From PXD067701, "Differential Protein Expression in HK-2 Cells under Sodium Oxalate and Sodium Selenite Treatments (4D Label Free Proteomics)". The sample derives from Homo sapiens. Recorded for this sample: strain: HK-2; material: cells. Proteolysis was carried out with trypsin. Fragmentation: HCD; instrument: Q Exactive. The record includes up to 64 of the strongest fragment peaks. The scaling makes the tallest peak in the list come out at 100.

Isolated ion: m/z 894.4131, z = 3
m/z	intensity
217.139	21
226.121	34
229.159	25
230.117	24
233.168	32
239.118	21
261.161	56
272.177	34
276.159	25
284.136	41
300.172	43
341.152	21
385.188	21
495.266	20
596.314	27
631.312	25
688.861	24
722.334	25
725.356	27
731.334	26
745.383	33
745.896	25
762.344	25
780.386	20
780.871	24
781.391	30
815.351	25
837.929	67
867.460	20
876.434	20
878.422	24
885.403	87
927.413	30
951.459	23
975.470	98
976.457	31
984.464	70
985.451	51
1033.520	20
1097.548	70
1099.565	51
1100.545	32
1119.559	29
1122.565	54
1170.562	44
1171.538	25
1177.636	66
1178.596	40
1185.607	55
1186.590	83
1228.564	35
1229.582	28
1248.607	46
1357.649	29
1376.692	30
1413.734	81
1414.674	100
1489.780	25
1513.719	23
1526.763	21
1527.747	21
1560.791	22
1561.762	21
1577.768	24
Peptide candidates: {"KNQMYFDWGPGEMLVC(cam)ETSFNK": "strong"}
Modifications: carbamidomethylation on C16
Theoretical neutral mass: 2680.1760 Da
Error: +15.4 ppm
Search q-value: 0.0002
From protein: Nuclear pore complex protein Nup85 (NUP85, Q9BW27)
Protein positions: 20-41
Peaks accounted for: 226.121 -> b2-NH3+ | 261.161 -> y2+ | 495.266 -> y4+ | 596.314 -> y5+ | 725.356 -> y6+ | 885.403 -> y7+ | 927.413 -> b7+ | 984.464 -> y8+ | 1097.548 -> y9+ | 1357.649 -> y11+ | 1414.674 -> y12+